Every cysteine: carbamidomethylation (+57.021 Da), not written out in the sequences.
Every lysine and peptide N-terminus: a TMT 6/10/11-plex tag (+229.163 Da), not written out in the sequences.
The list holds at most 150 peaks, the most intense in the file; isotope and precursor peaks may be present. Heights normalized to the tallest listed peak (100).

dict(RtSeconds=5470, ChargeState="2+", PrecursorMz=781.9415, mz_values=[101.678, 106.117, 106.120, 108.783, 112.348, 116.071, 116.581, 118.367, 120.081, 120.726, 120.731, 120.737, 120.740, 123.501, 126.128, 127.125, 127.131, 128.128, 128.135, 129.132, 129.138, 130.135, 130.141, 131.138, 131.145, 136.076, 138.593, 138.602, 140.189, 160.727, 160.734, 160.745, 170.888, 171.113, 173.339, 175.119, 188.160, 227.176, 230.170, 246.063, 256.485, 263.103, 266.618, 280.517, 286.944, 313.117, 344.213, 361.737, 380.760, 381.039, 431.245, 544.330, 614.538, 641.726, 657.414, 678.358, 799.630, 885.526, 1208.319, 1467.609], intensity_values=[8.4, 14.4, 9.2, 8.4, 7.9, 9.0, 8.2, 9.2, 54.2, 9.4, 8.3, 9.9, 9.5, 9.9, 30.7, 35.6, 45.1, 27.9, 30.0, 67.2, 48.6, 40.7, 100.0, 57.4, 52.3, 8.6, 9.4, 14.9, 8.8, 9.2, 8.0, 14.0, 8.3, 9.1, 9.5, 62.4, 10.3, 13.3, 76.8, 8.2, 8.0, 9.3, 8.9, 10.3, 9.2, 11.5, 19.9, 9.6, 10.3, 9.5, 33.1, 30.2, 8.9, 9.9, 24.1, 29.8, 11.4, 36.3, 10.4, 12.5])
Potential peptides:
1) NSLLLDFINER (99%)
Modified residues: only the fixed ones; Theoretical neutral mass: 1561.8667 Da; Mass error: +1.1 ppm; Intensity explained: 70%; Cleavages seen: 6 of 10; From protein: LD40589p (Dmel\CG9839, Q9VHL1); Location: 245-255; Neutral mass: 1561.868 Da; Order taken from the database: L5-D6, F7-E10
Matched peaks:
* 120.081 = imm F
* 126.128 = reporter
* 127.125 = reporter
* 127.131 = reporter
* 128.128 = reporter
* 128.135 = reporter
* 129.132 = reporter
* 129.138 = reporter
* 130.135 = reporter
* 130.141 = reporter
* 131.138 = reporter
* 131.145 = reporter
* 175.119 = y1
* 230.170 = whole tag
* 344.213 = b1
* 431.245 = b2
* 544.330 = b3
* 657.414 = b4
* 678.358 = y5
* 885.526 = b6

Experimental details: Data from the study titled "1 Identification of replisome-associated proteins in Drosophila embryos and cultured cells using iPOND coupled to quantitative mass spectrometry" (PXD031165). The analysed material came from Drosophila melanogaster. The sample: material: whole embryos; time: 3-5 h after egg laying (post-MZT); extract: iPOND streptavidin pull-down of EdU-labelled nascent chromatin; multiplexed conditions: EdU pulse and thymidine chase replicates. The protease here was trypsin. MS/MS fragmentation: HCD.